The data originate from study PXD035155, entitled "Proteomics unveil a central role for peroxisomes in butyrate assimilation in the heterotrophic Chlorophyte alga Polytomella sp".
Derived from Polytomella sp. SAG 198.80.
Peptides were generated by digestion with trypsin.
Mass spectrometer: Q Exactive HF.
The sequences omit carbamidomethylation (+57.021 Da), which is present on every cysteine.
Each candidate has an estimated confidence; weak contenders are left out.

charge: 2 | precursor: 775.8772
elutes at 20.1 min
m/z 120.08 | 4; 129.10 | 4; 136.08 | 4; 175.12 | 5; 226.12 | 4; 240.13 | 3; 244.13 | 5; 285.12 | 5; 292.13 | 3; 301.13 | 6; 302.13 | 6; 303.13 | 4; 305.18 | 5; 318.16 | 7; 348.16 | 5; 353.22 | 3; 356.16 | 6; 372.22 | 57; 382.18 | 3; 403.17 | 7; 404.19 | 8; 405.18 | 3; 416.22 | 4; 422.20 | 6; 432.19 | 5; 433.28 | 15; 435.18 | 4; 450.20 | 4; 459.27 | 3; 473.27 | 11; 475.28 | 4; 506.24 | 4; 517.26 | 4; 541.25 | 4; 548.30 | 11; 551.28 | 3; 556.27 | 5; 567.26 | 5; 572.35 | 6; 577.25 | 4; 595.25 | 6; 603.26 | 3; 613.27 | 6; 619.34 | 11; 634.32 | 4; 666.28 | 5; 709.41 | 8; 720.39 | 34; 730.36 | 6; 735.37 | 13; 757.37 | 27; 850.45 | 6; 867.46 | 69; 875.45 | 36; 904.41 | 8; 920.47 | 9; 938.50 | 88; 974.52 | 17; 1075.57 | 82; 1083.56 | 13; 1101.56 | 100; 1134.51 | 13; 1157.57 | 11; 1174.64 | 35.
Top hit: TGSGFYAFTADKTGK
Conf.: high
Molecular formula: C70H103N17O23; Calculated monoisotopic mass: 1549.7413 Da; Protein: 3-hydroxyacyl-CoA dehydrogenase (PPAR00522_LOCUS4198, A0A7S0UTE4); Protein positions: 580-594; Measured neutral mass: 1549.740 Da
Labelled peaks: F immonium 120.08, y1-H2O 129.10, Y immonium 136.08, int. DK 244.13, b4-H2O 285.12, int. SGF 292.13, b4 303.13, y3 305.18, int. FYA 382.18, int. TADK 416.22, a5 422.20, b5-H2O 432.19, y4 433.28, int. FTAD 435.18, b5 450.20, y5 548.30, y10²⁺ 551.28, b6-H2O 595.25, y6 619.34, y7 720.39, y8 867.46, y9 938.50, y10 1101.56